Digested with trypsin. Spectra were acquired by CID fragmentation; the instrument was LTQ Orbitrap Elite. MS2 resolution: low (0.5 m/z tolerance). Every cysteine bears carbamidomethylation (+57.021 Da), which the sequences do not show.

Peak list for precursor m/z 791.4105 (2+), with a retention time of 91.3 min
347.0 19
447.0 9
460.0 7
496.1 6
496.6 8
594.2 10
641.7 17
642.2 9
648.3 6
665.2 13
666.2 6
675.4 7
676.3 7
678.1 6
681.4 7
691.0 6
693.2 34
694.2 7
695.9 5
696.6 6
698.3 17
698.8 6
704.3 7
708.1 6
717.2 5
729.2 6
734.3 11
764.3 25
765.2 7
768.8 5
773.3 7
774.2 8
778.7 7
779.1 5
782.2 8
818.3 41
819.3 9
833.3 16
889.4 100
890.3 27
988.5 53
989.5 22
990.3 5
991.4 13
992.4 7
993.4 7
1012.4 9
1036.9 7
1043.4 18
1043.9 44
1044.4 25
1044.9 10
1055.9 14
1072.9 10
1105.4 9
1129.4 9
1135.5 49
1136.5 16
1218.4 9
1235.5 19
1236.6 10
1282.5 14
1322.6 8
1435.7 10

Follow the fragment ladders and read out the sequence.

The precursor sits at m/z 791.4105 with charge 2+, so the neutral mass is 1580.806 Da.

Stepping through the y ions from the C-terminus, beginning from water plus a proton (19.018):
y ion 347.0: +328.0 = an unassigned stretch
y ion 704.3: +357.3 = an unassigned stretch
y ion 818.3: +114.0 = N
y ion 889.4: +71.1 = A
y ion 988.5: +99.1 = V
y ion 1135.5: +147.0 = F
y ion 1282.5: +147.0 = F
Subtract the last y ion from the whole peptide (MH+): 299.3 = a gap that could be L/I + W

Here is the b series, read from the N-terminus and starting from a proton (1.007):
b ion 594.2: +593.2 = an unassigned stretch
b ion 693.2: +99.0 = V
b ion 764.3: +71.1 = A
b ion 993.4: +229.1 = a gap that could be D + N, or K/Q + T
b ion 1235.5: +242.1 = a gap that could be E + L/I, or K/Q + N
b ion 1322.6: +87.1 = S
b ion 1435.7: +113.1 = L/I
Spacing between the final b ion and MH+ minus water: 128.1 = K/Q

Joining the ladders at b 993.4 and y 704.3: 114.9 = D

What the steps support is [gap 299.3]FFVAND[gap 242.1]SL(K/Q); they leave the rest open. Leu and Ile weigh the same, so both are written L.

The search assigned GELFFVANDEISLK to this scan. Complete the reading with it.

299.3 Da is GEL, whose residues add up to 299.148.
242.1 Da is EI, whose residues add up to 242.127.
Total: 1580.809 Da calculated, 1580.806 Da from the precursor.

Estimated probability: 99%
Labelled peaks: y3 = 347.0, y6 = 704.3, y7 = 818.3, y8 = 889.4, y9 = 988.5, y10 = 1135.5, y11 = 1282.5, y11++ = 641.7, y12++ = 698.3, b5 = 594.2, b6 = 693.2, b7 = 764.3, b9 = 993.4, b11 = 1235.5, b12 = 1322.6, b13 = 1435.7, b6-NH3 = 676.3, b10-NH3 = 1105.4, b11-NH3 = 1218.4, a6 = 665.2, precursor-H2O++ = 782.2, b6 isotope = 694.2, b7 isotope = 765.2, y7 isotope = 819.3, y8 isotope = 890.3, y9 isotope = 989.5, y10 isotope = 1136.5, b11 isotope = 1236.6